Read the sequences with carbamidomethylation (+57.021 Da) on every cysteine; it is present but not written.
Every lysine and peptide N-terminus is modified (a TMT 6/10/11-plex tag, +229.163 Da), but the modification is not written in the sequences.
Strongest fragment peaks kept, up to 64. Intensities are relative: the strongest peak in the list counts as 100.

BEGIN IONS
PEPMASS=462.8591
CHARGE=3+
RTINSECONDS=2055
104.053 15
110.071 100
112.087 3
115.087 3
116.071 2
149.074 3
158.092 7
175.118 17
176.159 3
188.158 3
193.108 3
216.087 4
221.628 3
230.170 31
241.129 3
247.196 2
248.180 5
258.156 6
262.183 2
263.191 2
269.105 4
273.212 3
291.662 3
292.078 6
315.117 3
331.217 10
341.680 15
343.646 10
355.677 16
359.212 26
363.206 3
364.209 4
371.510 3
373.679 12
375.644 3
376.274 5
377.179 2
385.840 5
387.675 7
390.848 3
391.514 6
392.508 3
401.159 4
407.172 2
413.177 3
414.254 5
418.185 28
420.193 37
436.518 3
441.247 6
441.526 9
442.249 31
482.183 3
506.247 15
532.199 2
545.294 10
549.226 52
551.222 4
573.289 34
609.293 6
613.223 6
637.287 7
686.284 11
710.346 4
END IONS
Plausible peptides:
* EM[+15.9949]MHMCM[+15.9949]R: 75%
* EM[+15.9949]MHM[+15.9949]CMR: 20%
Positional isomers that this scan does not fully resolve.
Precursor neutral mass: 1385.555 Da
Fragment matches for the leading candidate: 104.053: imm. M; 110.071: imm. H; 112.087: imm. R-17; 158.092: y1-17; 175.118: y1; 230.170: whole tag; 258.156: y2-64; 331.217: a1; 343.646: y5-64^2; 359.212: b1; 375.644: y5^2; 387.675: b4^2; 418.185: y3-64; 441.526: prec-64^3; 442.249: b2-64; 482.183: y3; 506.247: b2; 549.226: y4-64; 573.289: b3-64; 609.293: a3; 613.223: y4; 637.287: b3; 686.284: y5-64; 710.346: b4-64

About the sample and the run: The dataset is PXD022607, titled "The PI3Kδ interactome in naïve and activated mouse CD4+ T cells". Sample origin: Mus musculus. Experimental condition: material: CD4+ T cell blasts; extract: streptavidin affinity purification; mixed: p110δ-AviTag vs control pull-down, unstimulated vs TCR-stimulated. Digestion of the proteins employed trypsin. Recorded with HCD fragmentation (instrument: Q Exactive Plus).